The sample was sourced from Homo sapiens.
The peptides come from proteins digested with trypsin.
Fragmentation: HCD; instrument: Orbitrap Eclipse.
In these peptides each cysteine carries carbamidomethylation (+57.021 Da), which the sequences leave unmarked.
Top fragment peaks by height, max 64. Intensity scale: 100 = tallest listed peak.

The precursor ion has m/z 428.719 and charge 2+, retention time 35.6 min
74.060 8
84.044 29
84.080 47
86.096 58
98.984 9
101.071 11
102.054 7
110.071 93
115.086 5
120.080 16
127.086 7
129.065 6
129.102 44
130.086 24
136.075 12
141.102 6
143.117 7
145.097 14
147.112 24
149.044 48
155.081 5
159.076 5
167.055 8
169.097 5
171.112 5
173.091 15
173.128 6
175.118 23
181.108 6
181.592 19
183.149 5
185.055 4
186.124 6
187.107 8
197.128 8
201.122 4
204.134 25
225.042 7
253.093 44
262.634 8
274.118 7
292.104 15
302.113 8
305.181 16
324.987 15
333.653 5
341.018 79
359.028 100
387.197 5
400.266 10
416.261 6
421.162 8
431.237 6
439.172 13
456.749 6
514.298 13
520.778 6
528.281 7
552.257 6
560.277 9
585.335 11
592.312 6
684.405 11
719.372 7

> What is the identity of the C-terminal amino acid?
Residue: lysine (K).

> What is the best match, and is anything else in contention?
HDWITGK
Conf.: 99%

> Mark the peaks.
- immonium T, 74.060
- immonium K-NH3, 84.080
- immonium L/I, 86.096
- immonium H, 110.071
- y(1)-H2O, 129.102
- y(1)-NH3, 130.086
- y(1), 147.112
- y(2)-H2O, 186.124
- y(2)-NH3, 187.107
- y(4)-NH3 2+, 201.122
- y(2), 204.134
- b(2), 253.093
- y(3), 305.181
- b(3)-H2O, 421.162
- b(3), 439.172
- b(4), 552.257
- y(6), 719.372

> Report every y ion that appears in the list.
y1, y2, y3 and y6.